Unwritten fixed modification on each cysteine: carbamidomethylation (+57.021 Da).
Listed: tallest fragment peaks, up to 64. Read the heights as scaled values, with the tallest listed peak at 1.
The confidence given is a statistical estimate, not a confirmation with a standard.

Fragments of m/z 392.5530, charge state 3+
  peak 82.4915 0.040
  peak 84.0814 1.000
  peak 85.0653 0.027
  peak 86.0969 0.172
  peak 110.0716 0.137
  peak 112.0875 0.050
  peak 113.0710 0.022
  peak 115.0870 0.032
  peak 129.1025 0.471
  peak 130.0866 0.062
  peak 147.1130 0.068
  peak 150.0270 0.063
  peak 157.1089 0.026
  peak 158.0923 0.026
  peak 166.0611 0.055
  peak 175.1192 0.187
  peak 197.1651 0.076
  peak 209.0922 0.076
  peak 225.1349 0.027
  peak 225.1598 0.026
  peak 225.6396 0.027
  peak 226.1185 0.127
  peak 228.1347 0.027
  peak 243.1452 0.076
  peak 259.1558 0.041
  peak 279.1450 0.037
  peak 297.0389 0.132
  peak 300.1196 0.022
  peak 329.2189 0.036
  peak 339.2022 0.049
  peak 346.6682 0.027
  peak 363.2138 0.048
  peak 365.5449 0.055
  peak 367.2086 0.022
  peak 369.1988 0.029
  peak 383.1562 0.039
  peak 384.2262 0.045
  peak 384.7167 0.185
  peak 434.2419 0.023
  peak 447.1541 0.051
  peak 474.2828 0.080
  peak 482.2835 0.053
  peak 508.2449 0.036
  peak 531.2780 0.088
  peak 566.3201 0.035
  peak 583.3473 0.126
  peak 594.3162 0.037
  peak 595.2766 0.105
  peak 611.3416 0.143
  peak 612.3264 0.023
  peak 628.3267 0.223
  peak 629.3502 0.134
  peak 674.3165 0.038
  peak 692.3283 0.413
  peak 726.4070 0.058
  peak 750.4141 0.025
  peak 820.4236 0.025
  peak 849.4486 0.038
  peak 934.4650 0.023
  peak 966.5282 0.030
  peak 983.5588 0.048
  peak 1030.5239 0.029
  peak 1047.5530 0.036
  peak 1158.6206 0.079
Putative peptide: KINKPSDM[Oxidation]VK 99%
Mods: oxidation on M8; Molecular formula: C50H90N14O16S; Calculated monoisotopic mass: 1174.6380 Da; Explained intensity: 52%; Backbone bonds with an ion: 7 of 9; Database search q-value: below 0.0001; Protein: Cytidylate kinase (rpsA, A0A0B7GP67); Location: 556-565; Precursor neutral mass: 1174.637 Da; Order not shown by the fragments: D7-V9
Ions assigned: 84.0814 = imm(K-17); 86.0969 = imm(L/I); 129.1025 = y1-18; 130.0866 = y1-17; 147.1130 = y1; 225.1598 = b2-17; 329.2189 = y3-64; 339.2022 = b3-17; 346.6682 = y6^2; 508.2449 = y4; 531.2780 = y5-64; 595.2766 = y5; 628.3267 = y6-64; 674.3165 = y6-18; 692.3283 = y6; 820.4236 = y7; 934.4650 = y8; 983.5588 = y9-64; 1030.5239 = y9-17; 1047.5530 = y9

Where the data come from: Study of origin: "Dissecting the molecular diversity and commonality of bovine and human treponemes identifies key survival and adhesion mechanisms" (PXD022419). Recorded for this sample: organism: Treponema phagedenis; material: cell pellet. Digestion was done with trypsin. The data come from Q Exactive.